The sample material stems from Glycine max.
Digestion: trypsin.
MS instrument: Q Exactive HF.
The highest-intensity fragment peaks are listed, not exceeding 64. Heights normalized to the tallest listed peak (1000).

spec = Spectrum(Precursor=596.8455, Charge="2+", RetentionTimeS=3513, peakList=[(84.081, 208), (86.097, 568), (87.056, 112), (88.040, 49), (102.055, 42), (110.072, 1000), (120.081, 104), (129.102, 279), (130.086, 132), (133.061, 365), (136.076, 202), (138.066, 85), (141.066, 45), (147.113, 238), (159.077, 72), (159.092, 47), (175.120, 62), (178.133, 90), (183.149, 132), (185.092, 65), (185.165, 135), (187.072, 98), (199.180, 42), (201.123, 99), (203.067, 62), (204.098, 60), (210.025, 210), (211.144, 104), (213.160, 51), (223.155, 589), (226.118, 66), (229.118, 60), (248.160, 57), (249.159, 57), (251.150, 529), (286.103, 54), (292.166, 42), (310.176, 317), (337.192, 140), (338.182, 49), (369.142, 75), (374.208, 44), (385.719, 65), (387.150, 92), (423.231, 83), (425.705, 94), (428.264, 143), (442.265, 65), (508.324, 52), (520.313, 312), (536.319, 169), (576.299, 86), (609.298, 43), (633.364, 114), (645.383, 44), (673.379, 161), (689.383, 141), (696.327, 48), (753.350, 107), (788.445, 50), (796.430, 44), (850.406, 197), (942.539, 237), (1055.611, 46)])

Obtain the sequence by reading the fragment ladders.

The precursor appears at m/z 596.8455 with charge 2+; its neutral mass is 1191.676 Da.

y series, reading in from the C-terminus, initial value water plus a proton (19.018):
y1 147.113: +128.095 = K
y2 310.176: +163.063 = Y
y4 520.313: +210.137 = tentatively L/I + P, order unknown
y? 942.539: +422.226 = a stretch of undetermined residues
From the last y ion to the whole peptide (MH+): 250.14 = tentatively H + L/I, order unknown

Series: b; read from: N-terminus; start: a proton (1.007):
b2 251.150: +250.143 = tentatively H + L/I, order unknown
b3 338.182: +87.032 = S
b5 536.319: +198.137 = a gap consistent with V + V
b6 673.379: +137.060 = H

Sequence with mass gaps: {250.143}S{198.137}H{210.137}YK.

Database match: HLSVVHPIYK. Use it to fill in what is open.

- HL: calculated 250.143, observed 250.143
- VV: calculated 198.137, observed 198.137
- PI: calculated 210.137, observed 210.137
The peptide's calculated mass is 1191.676 Da.

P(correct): 0.99
Explained peaks: immonium K-NH3 at 84.08, immonium L/I at 86.10, immonium H at 110.07, y1-H2O at 129.10, y1-NH3 at 130.09, immonium Y at 136.08, y1 at 147.11, internal PI-CO at 183.15, internal LS at 201.12, internal PI at 211.14, a2 at 223.16, b2 at 251.15, y2-H2O at 292.17, y2 at 310.18, b6++ at 337.19, b3 at 338.18, internal PIY at 374.21, b7++ at 385.72, b8++ at 442.27, a5 at 508.32, y4 at 520.31, b5 at 536.32, a6 at 645.38, b6 at 673.38, y8 at 942.54
Likely co-fragmented peptide: LDDPGSGTFER, 2+, precursor 597.27. Ions: y1 at 175.12, b2 at 229.12, y5 at 609.30, y6 at 696.33, y7 at 753.35, y8 at 850.41